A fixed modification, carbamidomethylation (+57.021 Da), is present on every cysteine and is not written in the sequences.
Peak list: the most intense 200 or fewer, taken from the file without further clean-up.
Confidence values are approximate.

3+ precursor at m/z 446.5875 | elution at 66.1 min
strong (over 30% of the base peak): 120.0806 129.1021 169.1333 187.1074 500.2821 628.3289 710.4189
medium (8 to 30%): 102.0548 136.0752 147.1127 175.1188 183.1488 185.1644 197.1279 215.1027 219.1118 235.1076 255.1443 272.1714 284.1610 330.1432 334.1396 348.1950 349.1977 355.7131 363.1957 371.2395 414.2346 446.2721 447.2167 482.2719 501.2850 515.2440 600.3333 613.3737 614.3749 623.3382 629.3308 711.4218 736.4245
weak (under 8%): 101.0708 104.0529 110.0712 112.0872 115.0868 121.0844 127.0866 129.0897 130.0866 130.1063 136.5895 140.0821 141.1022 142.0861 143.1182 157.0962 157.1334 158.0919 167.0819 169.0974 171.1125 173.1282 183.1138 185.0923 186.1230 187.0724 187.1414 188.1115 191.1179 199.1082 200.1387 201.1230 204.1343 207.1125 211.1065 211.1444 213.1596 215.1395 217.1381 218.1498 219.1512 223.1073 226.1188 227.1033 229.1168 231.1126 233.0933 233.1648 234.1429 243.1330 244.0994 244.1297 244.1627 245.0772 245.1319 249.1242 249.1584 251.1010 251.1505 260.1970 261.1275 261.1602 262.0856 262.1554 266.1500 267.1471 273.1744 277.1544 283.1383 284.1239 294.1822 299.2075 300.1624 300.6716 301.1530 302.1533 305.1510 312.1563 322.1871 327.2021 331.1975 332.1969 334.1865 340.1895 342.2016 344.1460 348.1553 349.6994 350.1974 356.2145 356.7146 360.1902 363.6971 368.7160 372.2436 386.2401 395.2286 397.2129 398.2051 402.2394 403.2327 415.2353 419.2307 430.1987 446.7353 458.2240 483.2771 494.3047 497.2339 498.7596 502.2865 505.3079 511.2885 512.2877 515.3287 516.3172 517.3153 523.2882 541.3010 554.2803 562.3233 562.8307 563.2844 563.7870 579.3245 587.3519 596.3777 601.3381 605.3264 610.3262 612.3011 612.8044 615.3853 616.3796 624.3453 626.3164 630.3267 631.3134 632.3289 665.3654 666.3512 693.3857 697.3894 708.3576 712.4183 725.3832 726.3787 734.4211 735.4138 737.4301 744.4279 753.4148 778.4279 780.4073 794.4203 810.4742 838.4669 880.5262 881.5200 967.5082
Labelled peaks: 175.1188 -> y1+, 272.1714 -> y2+, 136.5895 -> y2++, 371.2395 -> y3+, 186.1230 -> y3++, 500.2821 -> y4+, 710.4189 -> y6+, 355.7131 -> y6++, 880.5262 -> y8+, 562.3233 -> y10++, 215.1027 -> b2+, 458.2240 -> b4+, 515.2440 -> b5+, 628.3289 -> b6+, 725.3832 -> b7+, 363.1957 -> b7++, 838.4669 -> b8+, 967.5082 -> b9+, 158.0919 -> y1-NH3+, 255.1443 -> y2-NH3+, 482.2719 -> y4-H2O+, 693.3857 -> y6-NH3+, 497.2339 -> b5-H2O+, 249.1242 -> b5-H2O++, 708.3576 -> b7-NH3+, 187.1074 -> a2+, 600.3333 -> a6+, 697.3894 -> a7+, 810.4742 -> a8+, 143.1182 -> internal GL-CO, 169.1333 -> internal VP-CO, 171.1125 -> internal GL, 183.1488 -> internal LP-CO, 197.1279 -> internal VP, 201.1230 -> internal EV-CO, 211.1065 -> internal EV-H2O, 211.1444 -> internal LP, 215.1395 -> internal IE-CO, 229.1168 -> internal EV, 243.1330 -> internal IE, 244.1297 -> internal DK, 299.2075 -> internal KGL, 301.1530 -> internal DKG, 342.2016 -> internal IEV, 414.2346 -> internal DKGL, 102.0548 -> E immonium, 112.0872 -> R-NH3 immonium, 188.1115 -> a2+ isotope, 245.1319 -> internal DK isotope, 273.1744 -> y2+ isotope, 302.1533 -> internal DKG isotope, 356.2145 -> y6++ isotope, 356.7146 -> y6++ 2nd isotope, 363.6971 -> b7++ isotope, 372.2436 -> y3+ isotope, 415.2353 -> internal DKGL isotope, 483.2771 -> y4-H2O+ isotope, 501.2850 -> y4+ isotope, 502.2865 -> y4+ 2nd isotope, 601.3381 -> a6+ isotope, 629.3308 -> b6+ isotope, 711.4218 -> y6+ isotope
Candidates:
1. DVDKGLPIEVPR (99%)
Modifications: none
Cleavages seen: 9 of 11
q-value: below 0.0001
Protein: Homoserine O-acetyltransferase (metAA, A0A414L5Z7)
Position in protein: 250-261
Species: Bacteroides intestinalis
Observed mass: 1336.741 Da

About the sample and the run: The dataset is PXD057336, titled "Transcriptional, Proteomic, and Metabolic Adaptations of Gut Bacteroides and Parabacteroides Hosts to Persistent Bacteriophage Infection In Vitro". Cleavage enzyme: trypsin. Instrument: Orbitrap Exploris 480, HCD.